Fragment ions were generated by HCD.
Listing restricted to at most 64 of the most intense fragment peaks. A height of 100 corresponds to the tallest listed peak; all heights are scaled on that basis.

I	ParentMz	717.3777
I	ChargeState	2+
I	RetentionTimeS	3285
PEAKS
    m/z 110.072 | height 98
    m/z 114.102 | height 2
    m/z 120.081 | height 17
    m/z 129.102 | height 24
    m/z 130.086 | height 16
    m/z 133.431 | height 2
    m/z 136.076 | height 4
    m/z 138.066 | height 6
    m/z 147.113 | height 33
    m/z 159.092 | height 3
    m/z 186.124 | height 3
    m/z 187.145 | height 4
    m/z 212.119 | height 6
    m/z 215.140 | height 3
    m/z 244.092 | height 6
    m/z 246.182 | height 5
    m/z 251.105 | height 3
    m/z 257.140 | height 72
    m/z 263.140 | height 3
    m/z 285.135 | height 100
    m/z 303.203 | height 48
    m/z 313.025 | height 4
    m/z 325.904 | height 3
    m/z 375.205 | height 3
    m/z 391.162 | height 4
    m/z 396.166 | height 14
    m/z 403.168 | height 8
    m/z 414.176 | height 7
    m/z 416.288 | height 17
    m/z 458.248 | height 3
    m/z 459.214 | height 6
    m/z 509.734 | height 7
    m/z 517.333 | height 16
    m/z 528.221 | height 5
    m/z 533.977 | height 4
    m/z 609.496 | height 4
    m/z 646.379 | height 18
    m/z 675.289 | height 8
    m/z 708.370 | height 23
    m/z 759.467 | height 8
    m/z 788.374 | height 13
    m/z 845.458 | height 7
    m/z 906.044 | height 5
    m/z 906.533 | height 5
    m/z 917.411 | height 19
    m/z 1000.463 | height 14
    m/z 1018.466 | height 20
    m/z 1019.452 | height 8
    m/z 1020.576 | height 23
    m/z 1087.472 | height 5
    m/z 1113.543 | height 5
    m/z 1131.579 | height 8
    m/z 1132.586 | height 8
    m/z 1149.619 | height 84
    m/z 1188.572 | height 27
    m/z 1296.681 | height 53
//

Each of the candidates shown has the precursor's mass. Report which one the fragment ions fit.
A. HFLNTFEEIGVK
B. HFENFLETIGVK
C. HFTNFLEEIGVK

B - HFENFLETIGVK. Match counts for b and y ions: 10 for A, 21 for B and 10 for C.

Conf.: high
Assigned peaks:
110.072	H immonium
120.081	F immonium
129.102	y1-H2O
130.086	y1-NH3
147.113	y1
187.145	TI-CO internal
215.140	TI internal
244.092	EN internal
246.182	y2
257.140	a2
285.135	b2
303.203	y3
375.205	NFL internal
391.162	FEN internal
396.166	b3-H2O
414.176	b3
416.288	y4
459.214	b7++
509.734	b8++
517.333	y5
528.221	b4
646.379	y6
675.289	b5
708.370	precursor-H2O++
759.467	y7
788.374	b6
906.533	y8
917.411	b7
1000.463	b8-H2O
1018.466	b8
1020.576	y9
1113.543	b9-H2O
1132.586	y10-NH3
1149.619	y10
1188.572	b10
1296.681	y11